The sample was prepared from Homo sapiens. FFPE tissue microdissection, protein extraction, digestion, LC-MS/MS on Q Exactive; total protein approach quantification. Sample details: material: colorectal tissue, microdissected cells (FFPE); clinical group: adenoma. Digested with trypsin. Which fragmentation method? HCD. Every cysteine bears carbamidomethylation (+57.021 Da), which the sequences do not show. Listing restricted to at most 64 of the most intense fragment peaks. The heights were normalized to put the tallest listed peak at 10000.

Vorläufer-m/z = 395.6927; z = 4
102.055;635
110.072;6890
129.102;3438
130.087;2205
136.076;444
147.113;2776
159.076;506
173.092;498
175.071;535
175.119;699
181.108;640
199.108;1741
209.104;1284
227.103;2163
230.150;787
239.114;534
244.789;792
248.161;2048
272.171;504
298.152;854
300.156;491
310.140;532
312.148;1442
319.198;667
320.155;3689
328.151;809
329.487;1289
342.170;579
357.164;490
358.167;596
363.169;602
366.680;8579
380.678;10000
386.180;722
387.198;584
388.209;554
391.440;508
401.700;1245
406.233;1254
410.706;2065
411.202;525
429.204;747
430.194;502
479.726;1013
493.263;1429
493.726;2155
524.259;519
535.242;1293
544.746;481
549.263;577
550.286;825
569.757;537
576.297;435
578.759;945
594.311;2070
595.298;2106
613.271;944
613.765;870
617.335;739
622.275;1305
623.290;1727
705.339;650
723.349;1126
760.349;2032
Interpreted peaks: 147.11 -> y1 | 248.16 -> y2 | 319.20 -> y3 | 406.23 -> y4 | 493.26 -> y5 | 594.31 -> y6 | 723.35 -> y7 | 410.71 -> y8(2+) | 209.10 -> b2 | 623.29 -> b5 | 312.15 -> b5(2+) | 760.35 -> b6 | 380.68 -> b6(2+) | 429.20 -> b7(2+) | 493.73 -> b8(2+) | 329.49 -> b8(3+) | 363.17 -> b9(3+) | 129.10 -> y1-H2O | 130.09 -> y1-NH3 | 230.15 -> y2-H2O | 576.30 -> y6-H2O | 705.34 -> y7-H2O | 401.70 -> y8-H2O(2+) | 239.11 -> b4-NH3(2+) | 535.24 -> b9-H2O(2+) | 578.76 -> b10-H2O(2+) | 622.28 -> b11-H2O(2+) | 181.11 -> a2 | 595.30 -> a5 | 391.44 -> precursor-NH3(4+) | 159.08 -> internal SA | 173.09 -> internal AT | 175.07 -> internal SS | 199.11 -> internal PE-CO | 227.10 -> internal PE | 310.14 -> internal PET-H2O | 328.15 -> internal PET | 102.06 -> immonium E | 110.07 -> immonium H
What it could be:
1. HAEREHPETSSATK (very strong)
PTMs: none
Matched intensity: 71%
Measured neutral mass: 1578.742 Da